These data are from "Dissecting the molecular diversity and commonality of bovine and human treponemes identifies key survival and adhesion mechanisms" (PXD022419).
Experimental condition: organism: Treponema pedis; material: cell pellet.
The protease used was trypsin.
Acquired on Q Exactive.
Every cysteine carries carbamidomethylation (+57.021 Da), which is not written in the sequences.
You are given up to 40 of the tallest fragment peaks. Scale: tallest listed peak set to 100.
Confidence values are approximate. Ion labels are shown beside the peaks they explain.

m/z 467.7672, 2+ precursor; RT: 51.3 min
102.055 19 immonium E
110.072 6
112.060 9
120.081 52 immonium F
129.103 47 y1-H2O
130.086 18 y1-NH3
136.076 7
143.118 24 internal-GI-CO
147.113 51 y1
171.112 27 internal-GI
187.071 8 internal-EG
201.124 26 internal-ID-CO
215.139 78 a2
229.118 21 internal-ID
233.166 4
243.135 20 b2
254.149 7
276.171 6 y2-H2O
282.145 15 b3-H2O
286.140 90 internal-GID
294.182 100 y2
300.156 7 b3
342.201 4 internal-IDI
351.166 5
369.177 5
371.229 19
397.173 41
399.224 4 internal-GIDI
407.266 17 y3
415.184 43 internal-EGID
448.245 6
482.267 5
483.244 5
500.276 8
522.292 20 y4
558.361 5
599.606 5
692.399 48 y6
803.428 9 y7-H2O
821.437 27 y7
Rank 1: IEGIDIFK
Certainty: confident, 99%
Precursor error: +2.9 ppm
Matched intensity: 85%
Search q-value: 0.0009
Source protein: Protease 2 (ptrB, S5ZKZ4)
Protein positions: 356-363
Observed mass: 933.520 Da
Stretches of unproven order: none